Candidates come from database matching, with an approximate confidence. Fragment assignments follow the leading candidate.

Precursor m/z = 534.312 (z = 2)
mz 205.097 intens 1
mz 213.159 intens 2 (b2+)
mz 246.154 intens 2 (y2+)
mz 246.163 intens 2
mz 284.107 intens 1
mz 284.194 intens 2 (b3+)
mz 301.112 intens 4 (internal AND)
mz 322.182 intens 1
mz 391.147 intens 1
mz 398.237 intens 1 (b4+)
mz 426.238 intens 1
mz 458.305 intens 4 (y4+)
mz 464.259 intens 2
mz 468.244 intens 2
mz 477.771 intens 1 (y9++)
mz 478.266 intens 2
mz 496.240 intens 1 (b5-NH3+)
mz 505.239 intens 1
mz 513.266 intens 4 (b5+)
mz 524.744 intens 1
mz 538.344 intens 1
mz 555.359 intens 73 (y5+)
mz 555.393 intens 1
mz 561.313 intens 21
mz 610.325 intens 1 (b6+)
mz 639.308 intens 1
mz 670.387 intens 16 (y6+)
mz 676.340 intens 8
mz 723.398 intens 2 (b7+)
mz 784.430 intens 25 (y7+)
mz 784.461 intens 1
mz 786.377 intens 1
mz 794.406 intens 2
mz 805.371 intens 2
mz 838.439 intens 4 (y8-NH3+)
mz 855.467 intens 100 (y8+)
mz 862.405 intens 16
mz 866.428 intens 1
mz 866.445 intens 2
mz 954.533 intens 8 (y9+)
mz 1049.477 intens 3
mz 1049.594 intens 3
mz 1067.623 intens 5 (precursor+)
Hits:
- LVANDPLVAR | near certain, 99%
PTMs: none
Molecular formula: C47H82N14O14
Share of listed intensity explained: 76%
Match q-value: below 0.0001
Protein match: beta-N-acetylhexosaminidase (CCNA_02085, A0A0H3C9G9)
Protein's organism: Caulobacter vibrioides
Precursor neutral mass: 1066.609 Da
Termini: one end was not made by the enzyme
Order taken from the database: A9-R10

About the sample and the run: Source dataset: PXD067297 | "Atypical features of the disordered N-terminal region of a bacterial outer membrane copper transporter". Taxon: Caulobacter vibrioides NA1000. The sample: strain: NA1000; medium: PYE. enzyme=trypsin. The instrument was timsTOF Pro.